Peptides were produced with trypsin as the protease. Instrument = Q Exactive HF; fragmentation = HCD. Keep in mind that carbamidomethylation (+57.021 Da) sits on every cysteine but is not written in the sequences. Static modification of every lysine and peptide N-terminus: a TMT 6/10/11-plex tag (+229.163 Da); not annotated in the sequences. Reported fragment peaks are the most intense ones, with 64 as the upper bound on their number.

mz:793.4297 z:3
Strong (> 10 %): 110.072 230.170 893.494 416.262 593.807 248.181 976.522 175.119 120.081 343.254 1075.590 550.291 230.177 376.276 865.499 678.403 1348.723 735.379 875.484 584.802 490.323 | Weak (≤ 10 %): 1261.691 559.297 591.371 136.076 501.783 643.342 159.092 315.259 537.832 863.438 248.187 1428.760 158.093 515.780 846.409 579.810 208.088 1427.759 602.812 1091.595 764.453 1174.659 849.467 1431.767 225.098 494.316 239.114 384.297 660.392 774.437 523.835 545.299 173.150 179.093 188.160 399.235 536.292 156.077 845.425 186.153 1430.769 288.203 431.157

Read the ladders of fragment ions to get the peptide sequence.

For the precursor at m/z 793.4297 in charge state 3+, the neutral mass is 2377.267 Da.

Beginning at water plus a proton (19.018), read the y ions from the C-terminus:
y1 175.119: +156.101 = R
y2 288.203: +113.084 = L/I
y3 416.262: +128.059 = Q
y? 735.379: +319.117 = a stretch of undetermined residues
y? 863.438: +128.059 = Q
y? 976.522: +113.084 = L/I
y? 1075.590: +99.068 = V
y? 1174.659: +99.069 = V
y? 1261.691: +87.032 = S
y? 1348.723: +87.032 = S
Delta mass, final y ion to intact peptide (MH+): 1029.55 = a stretch of undetermined residues

Take a proton (1.007) as the start and read the b series from the N-terminus:
b1 343.254: +342.247 = L/I with the terminal +229.16
b2 490.323: +147.069 = F
b3 591.371: +101.048 = T
b4 678.403: +87.032 = S
b6 893.494: +215.091 = a gap, perhaps N + T, or Q + S

b 893.494 plus y 1348.723 differs from the neutral mass plus two protons by 137.06 = H

Sequence with mass gaps: LFTS[gap 215.091]HSSVVLQ[gap 319.117]QLR. Any L could be I.

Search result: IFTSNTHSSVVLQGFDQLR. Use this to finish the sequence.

215.091 Da is NT, whose residues add up to 215.091.
319.117 Da is GFD, whose residues add up to 319.117.
Peptide mass: 2377.259 Da (calculated).

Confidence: 99%
Interpreted peaks: imm H (110.072), imm F (120.081), y1-NH3+ (158.093), y1+ (175.119), HS internal (225.098), whole tag (230.170), TH internal (239.114), y2+ (288.203), a1+ (315.259), b1+ (343.254), y3-NH3+ (399.235), y3+ (416.262), b2+ (490.323), b7++ (515.780), b8-H2O++ (550.291), b8++ (559.297), b3+ (591.371), b9-H2O++ (593.807), b9++ (602.812), b10-H2O++ (643.342), b4-H2O+ (660.392), b4+ (678.403), y6+ (735.379), b5-H2O+ (774.437), y7-H2O+ (845.425), y7-NH3+ (846.409), y7+ (863.438), a6+ (865.499), b6-H2O+ (875.484), b6+ (893.494), y8+ (976.522), y9+ (1075.590), y10+ (1174.659), y11+ (1261.691), y12+ (1348.723)